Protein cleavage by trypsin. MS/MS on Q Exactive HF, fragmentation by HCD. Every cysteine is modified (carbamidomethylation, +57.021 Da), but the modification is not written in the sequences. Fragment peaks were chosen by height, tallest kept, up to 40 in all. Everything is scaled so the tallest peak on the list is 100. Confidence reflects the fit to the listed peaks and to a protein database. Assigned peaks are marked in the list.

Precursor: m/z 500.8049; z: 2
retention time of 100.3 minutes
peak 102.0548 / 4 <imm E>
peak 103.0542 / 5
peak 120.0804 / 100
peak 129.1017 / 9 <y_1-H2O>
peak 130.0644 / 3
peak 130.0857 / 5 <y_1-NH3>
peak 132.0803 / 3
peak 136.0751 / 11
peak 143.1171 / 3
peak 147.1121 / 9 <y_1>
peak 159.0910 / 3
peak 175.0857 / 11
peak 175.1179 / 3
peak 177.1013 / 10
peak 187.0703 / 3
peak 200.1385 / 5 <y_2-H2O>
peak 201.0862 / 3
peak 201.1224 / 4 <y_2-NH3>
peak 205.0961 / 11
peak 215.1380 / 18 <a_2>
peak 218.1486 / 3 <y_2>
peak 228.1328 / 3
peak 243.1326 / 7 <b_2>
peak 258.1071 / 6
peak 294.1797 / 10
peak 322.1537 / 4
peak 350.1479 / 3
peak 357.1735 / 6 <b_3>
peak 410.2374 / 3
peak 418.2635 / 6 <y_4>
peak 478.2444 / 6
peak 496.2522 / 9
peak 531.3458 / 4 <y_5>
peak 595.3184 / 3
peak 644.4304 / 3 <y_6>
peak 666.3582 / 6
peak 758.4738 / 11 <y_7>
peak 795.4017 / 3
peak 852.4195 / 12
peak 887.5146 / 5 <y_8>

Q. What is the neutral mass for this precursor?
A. Computed: 999.595 Da. Method: (m/z − 1.00728) × 2.

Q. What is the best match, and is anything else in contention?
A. LENLLSLAK
P(correct): 0.99
Lower-ranked matches: none

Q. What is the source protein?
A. Protein ACTIVITY OF BC1 COMPLEX KINASE 1, chloroplastic (ABC1K1, Q8RWG1, Arabidopsis thaliana), residues 572 to 580 (shared; other genes: 3).

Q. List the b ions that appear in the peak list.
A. b2 and b3.